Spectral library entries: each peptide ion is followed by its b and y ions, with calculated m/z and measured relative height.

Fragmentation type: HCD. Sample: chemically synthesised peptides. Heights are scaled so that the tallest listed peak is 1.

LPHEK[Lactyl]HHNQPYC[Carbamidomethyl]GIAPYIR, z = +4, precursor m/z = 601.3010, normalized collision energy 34
[
* 175.119 -> 0.52 y1
* 211.144 -> 0.02 b2
* 274.663 -> 0.28 y4 2+
* 288.203 -> 0.05 y2
* 310.182 -> 0.06 y5 2+
* 348.203 -> 0.02 b3
* 398.532 -> 0.05 b9 3+
* 430.883 -> 0.02 b10 3+
* 451.266 -> 0.19 y3
* 476.243 -> 0.07 b7 2+
* 477.246 -> 0.03 b4
* 533.265 -> 0.04 b8 2+
* 548.319 -> 1.00 y4
* 597.294 -> 0.59 b9 2+
* 619.356 -> 0.61 y5
* 645.821 -> 0.09 b10 2+
* 727.352 -> 0.16 b11 2+
* 732.440 -> 0.06 y6
* 789.462 -> 0.13 y7
* 814.421 -> 0.02 b6
* 835.878 -> 0.08 b13 2+
* 951.480 -> 0.04 b7
* 1065.522 -> 0.03 b8
* 1193.581 -> 0.09 b9
]

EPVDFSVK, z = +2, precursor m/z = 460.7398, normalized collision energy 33
[
* 147.113 -> 1.00 y1
* 227.103 -> 0.02 b2
* 246.181 -> 0.15 y2
* 333.213 -> 0.21 y3
* 396.219 -> 0.02 y7 2+
* 480.282 -> 0.22 y4
* 595.309 -> 0.43 y5
* 694.377 -> 0.26 y6
]

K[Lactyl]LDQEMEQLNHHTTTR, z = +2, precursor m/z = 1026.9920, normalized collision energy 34
[
* 175.119 -> 0.25 y1
* 314.207 -> 0.25 b2
* 377.214 -> 0.50 y3
* 429.234 -> 0.62 b3
* 478.262 -> 1.00 y4
* 615.321 -> 0.85 y5
* 686.336 -> 0.22 b5
* 752.380 -> 0.52 y6
* 866.423 -> 0.62 y7
* 979.507 -> 0.47 y8
* 1107.565 -> 0.73 y9
* 1236.608 -> 0.81 y10
* 1367.648 -> 0.47 y11
* 1496.691 -> 0.34 y12
* 1624.750 -> 0.31 y13
]

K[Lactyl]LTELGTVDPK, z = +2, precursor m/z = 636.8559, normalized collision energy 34
[
* 147.113 -> 0.16 y1
* 244.166 -> 1.00 y2
* 314.207 -> 0.24 b2
* 359.193 -> 0.10 y3
* 415.255 -> 0.17 b3
* 458.261 -> 0.04 y4
* 544.298 -> 0.07 b4
* 559.309 -> 0.03 y5
* 616.330 -> 0.21 y6
* 657.382 -> 0.03 b5
* 714.403 -> 0.01 b6
* 729.414 -> 0.17 y7
* 858.457 -> 0.11 y8
* 959.504 -> 0.60 y9
* 1072.589 -> 0.11 y10
]

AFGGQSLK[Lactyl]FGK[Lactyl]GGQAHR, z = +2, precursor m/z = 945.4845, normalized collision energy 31
[
* 175.119 -> 0.60 y1
* 219.113 -> 0.17 b2
* 276.134 -> 0.08 b3
* 312.178 -> 0.28 y2
* 333.156 -> 0.05 b4
* 383.215 -> 0.25 y3
* 431.227 -> 0.01 b8 2+
* 441.731 -> 0.01 y8 2+
* 461.214 -> 0.10 b5
* 511.274 -> 0.08 y4
* 515.265 -> 0.05 y9 2+
* 533.272 -> 0.07 b10 2+
* 548.246 -> 0.11 b6
* 568.295 -> 0.16 y5
* 615.323 -> 0.07 y10 2+
* 625.316 -> 0.66 y6
* 633.330 -> 0.05 b11 2+
* 661.330 -> 0.06 b7
* 671.865 -> 0.04 y11 2+
* 690.351 -> 0.01 b13 2+
* 715.381 -> 0.08 y12 2+
* 779.410 -> 0.01 y13 2+
* 807.921 -> 0.05 y14 2+
* 825.433 -> 0.14 y7
* 836.432 -> 0.13 y15 2+
* 861.446 -> 0.05 b8
* 882.454 -> 0.86 y8
* 909.966 -> 0.08 y16 2+
* 1008.515 -> 0.05 b9
* 1029.522 -> 1.00 y9
* 1065.536 -> 0.01 b10
* 1229.639 -> 0.67 y10
* 1265.652 -> 0.01 b11
* 1342.723 -> 0.22 y11
* 1429.755 -> 0.29 y12
* 1507.754 -> 0.01 b14
* 1557.813 -> 0.01 y13
* 1578.791 -> 0.01 b15
* 1614.835 -> 0.02 y14
* 1671.856 -> 0.05 y15
* 1715.850 -> 0.02 b16
]

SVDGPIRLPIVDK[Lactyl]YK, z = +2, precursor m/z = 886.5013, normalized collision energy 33
[
* 147.113 -> 0.34 y1
* 187.108 -> 0.12 b2
* 310.176 -> 0.49 y2
* 419.743 -> 0.03 b8 2+
* 510.292 -> 0.39 y3
* 625.319 -> 0.27 y4
* 707.427 -> 0.03 y11 2+
* 724.388 -> 0.13 y5
* 725.394 -> 0.14 b7
* 735.938 -> 0.78 y12 2+
* 793.451 -> 0.04 y13 2+
* 837.472 -> 0.03 y6
* 838.478 -> 0.16 b8
* 934.524 -> 0.21 y7
* 935.531 -> 0.08 b9
* 1047.609 -> 0.08 y8
* 1048.615 -> 0.22 b10
* 1147.683 -> 0.23 b11
* 1262.710 -> 1.00 b12
* 1316.794 -> 0.03 y10
* 1462.826 -> 0.29 b13
* 1470.868 -> 0.03 y12
* 1585.895 -> 0.04 y13
* 1625.890 -> 0.13 b14
]

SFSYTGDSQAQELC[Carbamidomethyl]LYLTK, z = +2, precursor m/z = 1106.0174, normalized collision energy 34
[
* 147.113 -> 0.57 y1
* 235.108 -> 0.86 b2
* 248.160 -> 0.66 y2
* 322.140 -> 0.56 b3
* 361.245 -> 0.58 y3
* 524.308 -> 1.00 y4
* 637.392 -> 0.44 y5
* 643.272 -> 0.14 b6
* 797.423 -> 0.58 y6
* 910.507 -> 0.39 y7
* 1039.549 -> 0.31 y8
* 1167.608 -> 0.38 y9
* 1238.645 -> 0.64 y10
* 1453.736 -> 0.22 y12
* 1568.762 -> 0.13 y13
* 1625.784 -> 0.46 y14
* 1726.832 -> 0.20 y15
]

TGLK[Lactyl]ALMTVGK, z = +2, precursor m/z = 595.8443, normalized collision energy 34
[
* 147.113 -> 0.39 y1
* 159.076 -> 0.24 b2
* 204.134 -> 0.45 y2
* 272.160 -> 0.16 b3
* 303.203 -> 0.23 y3
* 404.250 -> 0.35 y4
* 460.268 -> 0.12 y8 2+
* 472.277 -> 0.24 b4
* 516.810 -> 0.04 y9 2+
* 535.291 -> 0.27 y5
* 543.314 -> 0.08 b5
* 545.320 -> 0.03 y10 2+
* 648.375 -> 0.36 y6
* 656.398 -> 0.04 b6
* 719.412 -> 1.00 y7
* 919.528 -> 0.52 y8
* 1032.612 -> 0.05 y9
* 1089.634 -> 0.04 y10
]

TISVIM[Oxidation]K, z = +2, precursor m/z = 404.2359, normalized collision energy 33
[
* 147.113 -> 0.25 y1
* 215.139 -> 0.39 b2
* 294.148 -> 1.00 y2
* 302.171 -> 0.03 b3
* 401.239 -> 0.02 b4
* 407.232 -> 0.65 y3
* 506.301 -> 0.11 y4
* 593.333 -> 0.82 y5
* 706.417 -> 0.03 y6
]

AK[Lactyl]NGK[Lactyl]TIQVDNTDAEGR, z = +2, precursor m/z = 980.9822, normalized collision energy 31
[
* 175.119 -> 0.14 y1
* 232.140 -> 0.38 y2
* 272.160 -> 0.56 b2
* 361.183 -> 0.16 y3
* 432.220 -> 0.49 y4
* 439.186 -> 0.01 y8 2+
* 443.225 -> 0.04 b4
* 493.269 -> 0.01 b8 2+
* 547.247 -> 0.18 y5
* 600.317 -> 0.02 b10 2+
* 643.341 -> 0.01 b5
* 648.295 -> 0.15 y6
* 657.338 -> 0.03 b11 2+
* 659.815 -> 0.01 y12 2+
* 744.389 -> 0.01 b6
* 762.338 -> 0.43 y7
* 845.406 -> 0.01 y15 2+
* 857.473 -> 0.01 b7
* 877.365 -> 0.91 y8
* 945.464 -> 0.01 y16 2+
* 976.433 -> 0.66 y9
* 985.531 -> 0.01 b8
* 1104.492 -> 1.00 y10
* 1217.576 -> 0.47 y11
* 1318.623 -> 0.70 y12
* 1518.739 -> 0.08 y13
* 1575.761 -> 0.05 y14
]

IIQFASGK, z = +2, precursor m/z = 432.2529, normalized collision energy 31
[
* 147.113 -> 1.00 y1
* 204.134 -> 0.12 y2
* 227.175 -> 0.21 b2
* 291.166 -> 0.35 y3
* 355.234 -> 0.05 b3
* 362.203 -> 0.27 y4
* 375.711 -> 0.03 y7 2+
* 502.302 -> 0.01 b4
* 509.272 -> 0.35 y5
* 573.340 -> 0.01 b5
* 637.330 -> 0.80 y6
* 750.414 -> 0.36 y7
]

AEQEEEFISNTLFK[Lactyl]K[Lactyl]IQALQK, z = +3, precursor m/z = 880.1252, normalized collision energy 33
[
* 147.113 -> 0.44 y1
* 201.087 -> 0.39 b2
* 275.171 -> 0.38 y2
* 294.179 -> 0.06 y5 2+
* 329.146 -> 0.29 b3
* 388.255 -> 0.46 y3
* 450.779 -> 0.03 y7 2+
* 458.188 -> 0.20 b4
* 459.293 -> 0.91 y4
* 550.837 -> 0.09 y8 2+
* 587.231 -> 0.18 b5
* 587.351 -> 0.75 y5
* 624.372 -> 0.05 y9 2+
* 700.435 -> 1.00 y6
* 716.273 -> 0.30 b6
* 863.342 -> 0.42 b7
* 900.551 -> 0.84 y7
* 976.426 -> 0.24 b8
* 1063.458 -> 0.07 b9
* 1100.667 -> 0.63 y8
* 1177.501 -> 0.04 b10
* 1247.736 -> 0.71 y9
* 1278.548 -> 0.09 b11
* 1360.820 -> 0.11 y10
]